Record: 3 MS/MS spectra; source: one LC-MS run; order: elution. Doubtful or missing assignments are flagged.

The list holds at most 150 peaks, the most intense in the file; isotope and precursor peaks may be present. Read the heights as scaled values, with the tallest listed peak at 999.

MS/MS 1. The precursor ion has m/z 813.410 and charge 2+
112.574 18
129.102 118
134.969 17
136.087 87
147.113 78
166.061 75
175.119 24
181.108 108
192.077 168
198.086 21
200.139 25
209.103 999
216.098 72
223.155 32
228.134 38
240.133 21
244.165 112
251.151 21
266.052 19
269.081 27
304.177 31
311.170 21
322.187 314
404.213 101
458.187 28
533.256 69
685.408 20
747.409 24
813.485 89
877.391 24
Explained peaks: 147.113: y1+ +K; 404.213: y4+ +GAE; 533.256: y5+ +E; 877.391: y8+ +NTE; 209.103: b2+ +AH; 322.187: b3+ +I; 129.102: y1-H2O+; 304.177: b3-H2O+; 181.108: a2+; 198.086: internal NT-H2O; 200.139: internal IN-CO; 216.098: internal NT; 223.155: internal HI-CO; 228.134: internal IN; 251.151: internal HI
Top hit: AHIVNTINTEEGAEK (probable)
Bond coverage: 6 of 14
From protein: Nucleolar complex protein 14 (NOP14, Q99207)
Order taken from the database: A1-H2, V4-I7, N8-E10, G12-E14

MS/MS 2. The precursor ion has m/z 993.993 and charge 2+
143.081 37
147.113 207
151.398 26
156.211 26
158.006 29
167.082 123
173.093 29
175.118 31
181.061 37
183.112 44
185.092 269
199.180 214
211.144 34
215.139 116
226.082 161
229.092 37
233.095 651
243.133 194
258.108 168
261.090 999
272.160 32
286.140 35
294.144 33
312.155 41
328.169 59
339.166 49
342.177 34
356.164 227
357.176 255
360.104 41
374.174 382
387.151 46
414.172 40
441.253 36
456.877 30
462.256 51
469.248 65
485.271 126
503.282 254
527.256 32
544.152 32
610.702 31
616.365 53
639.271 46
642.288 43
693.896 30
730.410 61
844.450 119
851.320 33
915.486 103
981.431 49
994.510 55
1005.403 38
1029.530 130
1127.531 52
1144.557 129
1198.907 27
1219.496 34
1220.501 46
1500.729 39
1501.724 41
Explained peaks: 147.113: y1+ +K; 503.282: y4+ +ENL; 616.365: y5+ +I; 730.410: y6+ +N; 844.450: y7+ +N; 915.486: y8+ +A; 1029.530: y9+ +N; 1144.557: y10+ +D; 1500.729: y13+ +ENL; 261.090: b2+ +EM; 374.174: b3+ +L; 485.271: y4-H2O+; 1127.531: y10-NH3+; 356.164: b3-H2O+; 469.248: b4-H2O+; 233.095: a2+; 215.139: internal IE-CO; 229.092: internal NN; 243.133: internal IE; 339.166: internal IEN-H2O; 342.177: internal NNI; 357.176: internal IEN; 414.172: internal NANN; 1501.724: y13+ iso1
Top hit: EMLIENLDNANNIENLK (confident)
Bond coverage: 11 of 16
From protein: Hsp70 nucleotide exchange factor FES1 (FES1, P38260)
Order taken from the database: E1-M2, E5-L7, E14-L16

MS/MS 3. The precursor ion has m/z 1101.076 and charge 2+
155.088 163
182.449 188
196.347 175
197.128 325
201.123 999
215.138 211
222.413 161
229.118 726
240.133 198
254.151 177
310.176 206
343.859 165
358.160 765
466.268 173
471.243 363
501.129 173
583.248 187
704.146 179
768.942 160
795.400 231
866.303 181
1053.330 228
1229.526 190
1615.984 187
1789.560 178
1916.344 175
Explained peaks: 310.176: y2+ +YK; 466.268: y4+ +GV; 229.118: b2+ +DI; 358.160: b3+ +E; 471.243: b4+ +I; 201.123: a2+
Top hit: DIEILVHTTQDLINEGVYK at M+1 (likely)

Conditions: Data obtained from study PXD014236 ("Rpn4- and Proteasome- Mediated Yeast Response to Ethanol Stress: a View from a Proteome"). The biological source of the sample is Saccharomyces cerevisiae. Baker's yeast strains (wild type, RPN4 deletion, and reduced-proteasome PRE1 promoter mutant) were exposed briefly to ethanol. The proteomes were compared to see how the ubiquitin-proteasome system and Rpn4 shape the ethanol stress response. Conditions of this sample: medium: YPD. The proteins were cleaved with trypsin. Measured on Q Exactive HF.